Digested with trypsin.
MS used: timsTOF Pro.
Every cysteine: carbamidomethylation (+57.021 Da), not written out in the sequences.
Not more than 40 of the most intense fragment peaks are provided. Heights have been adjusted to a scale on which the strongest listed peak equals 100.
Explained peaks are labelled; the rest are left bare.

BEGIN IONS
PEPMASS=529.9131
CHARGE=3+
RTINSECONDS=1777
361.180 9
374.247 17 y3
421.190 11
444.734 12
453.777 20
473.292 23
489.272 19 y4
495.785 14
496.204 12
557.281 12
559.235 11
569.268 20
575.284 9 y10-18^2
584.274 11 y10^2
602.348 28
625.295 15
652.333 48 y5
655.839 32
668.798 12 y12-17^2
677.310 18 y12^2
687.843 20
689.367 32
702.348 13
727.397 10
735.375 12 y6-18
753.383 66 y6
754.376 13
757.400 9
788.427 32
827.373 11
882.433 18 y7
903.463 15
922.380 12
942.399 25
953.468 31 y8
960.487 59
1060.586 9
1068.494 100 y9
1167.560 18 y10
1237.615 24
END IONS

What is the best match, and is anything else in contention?
FSDAVDAETYDARK
Est. probability: 0.99
Lower-ranked matches: none close

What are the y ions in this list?
y3, y4, y5, y6, y7, y8, y9, y10 and y12.

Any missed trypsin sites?
1 altogether: after R13.

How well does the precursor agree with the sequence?
The m/z should be 529.9144 in theory, so the error is -2.4 ppm.

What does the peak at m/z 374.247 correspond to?
At m/z 374.247 the ion is y3, which denotes the last 3 residues (ARK), charge 1+.